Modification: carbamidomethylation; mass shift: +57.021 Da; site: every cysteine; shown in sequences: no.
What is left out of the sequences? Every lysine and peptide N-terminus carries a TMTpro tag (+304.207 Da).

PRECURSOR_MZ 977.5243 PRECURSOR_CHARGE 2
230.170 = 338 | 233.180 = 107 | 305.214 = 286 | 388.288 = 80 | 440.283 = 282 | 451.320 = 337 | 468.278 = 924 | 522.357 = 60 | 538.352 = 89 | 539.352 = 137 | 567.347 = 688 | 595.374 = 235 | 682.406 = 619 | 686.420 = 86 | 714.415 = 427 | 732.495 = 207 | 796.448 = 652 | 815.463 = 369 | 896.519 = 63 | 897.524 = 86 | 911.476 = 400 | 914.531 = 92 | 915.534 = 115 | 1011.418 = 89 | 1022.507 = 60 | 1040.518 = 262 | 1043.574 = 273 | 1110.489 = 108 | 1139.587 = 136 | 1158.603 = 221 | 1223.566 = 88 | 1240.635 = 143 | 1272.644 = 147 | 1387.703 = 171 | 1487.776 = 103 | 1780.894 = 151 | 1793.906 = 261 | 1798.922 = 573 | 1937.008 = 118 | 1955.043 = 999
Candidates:
  YVFTVEN[Deamidated]NSGSK, probability 98%
Mods: deamidation on N7
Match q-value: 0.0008
Source protein: Titin (TTN, A0A9F5I8Y1)
Organism: Python bivittatus
Measured neutral mass: 1953.034 Da
Order taken from the database: none
Peak assignments: 451.320: y1; 538.352: y2; 595.374: y3; 682.406: y4; 796.448: y5; 911.476: y6; 1040.518: y7; 1139.587: y8; 1240.635: y9; 1387.703: y10; 468.278: b1; 567.347: b2; 714.415: b3; 815.463: b4; 914.531: b5; 1043.574: b6; 1158.603: b7; 1272.644: b8; 1022.507: y7-18; 896.519: b5-18; 440.283: a1; 539.352: a2; 686.420: a3; 305.214: whole tag

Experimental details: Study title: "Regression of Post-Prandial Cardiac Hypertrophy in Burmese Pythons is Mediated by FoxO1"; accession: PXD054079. The sample was obtained from Python bivittatus. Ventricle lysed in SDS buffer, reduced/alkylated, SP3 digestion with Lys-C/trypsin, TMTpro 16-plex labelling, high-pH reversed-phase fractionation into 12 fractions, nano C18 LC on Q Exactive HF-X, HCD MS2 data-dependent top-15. Recorded for this sample: material: heart ventricle tissue; mixed: pooled feeding timepoints (TMT multiplex). Digestion protease: trypsin. Run on Q Exactive HF-X. These are deconvoluted peaks, so an ion of higher charge, the precursor included, can appear at its 1+ m/z.